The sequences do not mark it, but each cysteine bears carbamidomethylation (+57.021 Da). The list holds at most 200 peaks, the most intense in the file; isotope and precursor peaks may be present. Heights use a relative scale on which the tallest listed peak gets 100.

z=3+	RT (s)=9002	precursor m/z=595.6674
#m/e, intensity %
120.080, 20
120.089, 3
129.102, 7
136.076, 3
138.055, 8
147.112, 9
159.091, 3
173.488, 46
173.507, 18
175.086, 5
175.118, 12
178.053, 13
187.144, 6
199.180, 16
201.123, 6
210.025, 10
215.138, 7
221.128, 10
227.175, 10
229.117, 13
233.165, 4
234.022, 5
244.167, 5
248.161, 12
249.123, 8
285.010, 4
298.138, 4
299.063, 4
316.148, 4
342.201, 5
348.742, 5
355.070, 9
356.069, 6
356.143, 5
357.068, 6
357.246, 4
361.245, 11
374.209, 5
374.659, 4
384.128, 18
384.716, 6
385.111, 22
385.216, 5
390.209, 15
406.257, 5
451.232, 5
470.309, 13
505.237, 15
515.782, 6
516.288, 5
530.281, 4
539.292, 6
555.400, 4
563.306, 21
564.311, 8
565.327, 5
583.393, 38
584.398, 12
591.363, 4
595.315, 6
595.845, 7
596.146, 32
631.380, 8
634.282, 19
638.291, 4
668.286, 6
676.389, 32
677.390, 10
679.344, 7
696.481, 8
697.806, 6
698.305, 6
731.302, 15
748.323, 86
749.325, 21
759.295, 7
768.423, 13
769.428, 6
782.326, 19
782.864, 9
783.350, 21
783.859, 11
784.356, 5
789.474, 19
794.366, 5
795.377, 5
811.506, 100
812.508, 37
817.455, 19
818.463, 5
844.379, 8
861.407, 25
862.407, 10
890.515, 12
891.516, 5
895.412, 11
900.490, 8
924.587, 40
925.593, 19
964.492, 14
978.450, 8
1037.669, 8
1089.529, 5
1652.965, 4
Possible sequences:
* RVTILLDLLNEDNTR: very high, 99%
Mass error: +0.6 ppm; Explained intensity: 47%; Bonds covered: 10 of 14; Measured neutral mass: 1783.980 Da; Order not shown by the fragments: R1-I4, N13-T14
Identified fragments:
175.118	y1
390.209	y3
505.237	y4
634.282	y5
748.323	y6
374.659	y6++
861.407	y7
1089.529	y9
470.309	b4
583.393	b5
696.481	b6
348.742	b6++
811.506	b7
406.257	b7++
924.587	b8
1037.669	b9
731.302	y6-NH3
844.379	y7-NH3
120.080	b2-NH3++
555.400	a5
187.144	internal TI-CO
199.180	internal IL-CO
201.123	internal VT
215.138	internal TI
227.175	internal IL
229.117	internal LD
342.201	internal LLD
584.398	b5 isotope
749.325	y6 isotope
812.508	b7 isotope
862.407	y7 isotope
925.593	b8 isotope

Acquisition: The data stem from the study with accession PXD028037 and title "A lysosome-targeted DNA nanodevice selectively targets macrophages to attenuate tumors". The sample derives from Mus musculus. Digestion enzyme: trypsin. Instrument used: Orbitrap Fusion Lumos. Fragmentation used: HCD.